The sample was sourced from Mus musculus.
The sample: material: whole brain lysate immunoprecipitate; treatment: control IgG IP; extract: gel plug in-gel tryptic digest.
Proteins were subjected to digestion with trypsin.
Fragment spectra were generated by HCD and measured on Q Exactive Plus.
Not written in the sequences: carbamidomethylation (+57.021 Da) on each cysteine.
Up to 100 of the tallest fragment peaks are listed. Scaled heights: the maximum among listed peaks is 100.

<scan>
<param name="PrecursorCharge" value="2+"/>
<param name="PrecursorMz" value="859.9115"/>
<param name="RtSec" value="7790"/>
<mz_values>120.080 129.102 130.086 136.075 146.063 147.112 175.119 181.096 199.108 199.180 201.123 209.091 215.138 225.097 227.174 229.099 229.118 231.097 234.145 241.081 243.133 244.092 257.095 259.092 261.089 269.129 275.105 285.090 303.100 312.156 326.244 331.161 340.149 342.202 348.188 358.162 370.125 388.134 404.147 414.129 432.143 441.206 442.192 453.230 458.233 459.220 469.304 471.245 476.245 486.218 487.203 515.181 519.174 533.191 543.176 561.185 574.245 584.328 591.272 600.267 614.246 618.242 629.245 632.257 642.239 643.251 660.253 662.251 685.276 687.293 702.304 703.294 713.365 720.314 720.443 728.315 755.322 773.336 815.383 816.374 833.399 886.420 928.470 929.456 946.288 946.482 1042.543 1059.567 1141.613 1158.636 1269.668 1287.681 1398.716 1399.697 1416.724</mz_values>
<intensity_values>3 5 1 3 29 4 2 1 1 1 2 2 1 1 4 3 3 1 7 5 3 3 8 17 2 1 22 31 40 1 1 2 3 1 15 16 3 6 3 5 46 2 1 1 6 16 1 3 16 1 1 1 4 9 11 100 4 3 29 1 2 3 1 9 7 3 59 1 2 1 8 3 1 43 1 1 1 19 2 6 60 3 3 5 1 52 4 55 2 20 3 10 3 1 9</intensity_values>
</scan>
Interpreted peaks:
147.112: y1 +K
234.145: y2 +S
348.188: y3 +N
476.245: y4 +Q
591.272: y5 +D
720.314: y6 +E
833.399: y7 +L
946.482: y8 +L
1059.567: y9 +L
1158.636: y10 +V
1287.681: y11 +E
1416.724: y12 +E
303.100: b2 +[Delta:H(2)C(2)]-M[Oxidation]E
432.143: b3 +E
561.185: b4 +E
660.253: b5 +V
773.336: b6 +L
886.420: b7 +L
129.102: y1-H2O
130.086: y1-NH3
331.161: y3-NH3
458.233: y4-H2O
459.220: y4-NH3
574.245: y5-NH3
702.304: y6-H2O
703.294: y6-NH3
815.383: y7-H2O
816.374: y7-NH3
928.470: y8-H2O
929.456: y8-NH3
1042.543: y9-NH3
1141.613: y10-NH3
1269.668: y11-H2O
1398.716: y12-H2O
1399.697: y12-NH3
285.090: b2-H2O
414.129: b3-H2O
543.176: b4-H2O
642.239: b5-H2O
755.322: b6-H2O
146.063: a1
275.105: a2
404.147: a3
533.191: a4
632.257: a5
199.180: int(LL-CO)
201.123: int(EV-CO)
215.138: int(LE-CO)
227.174: int(LL)
229.118: int(EV)
231.097: int(EE-CO)
241.081: int(EE-H2O)
243.133: int(LE)
244.092: int(DQ)
259.092: int(EE)
326.244: int(VLL)
340.149: int(EEV-H2O)
342.202: int(EVL)
358.162: int(EEV)
370.125: int(EEE-H2O)
388.134: int(EEE)
469.304: int(LLLE)
471.245: int(EEVL)
486.218: int(LEDQ)
487.203: int(EEEV)
Top hit: [Delta:H(2)C(2)]-M[Oxidation]EEEVLLLEDQNSK
How sure: more likely than not, 80%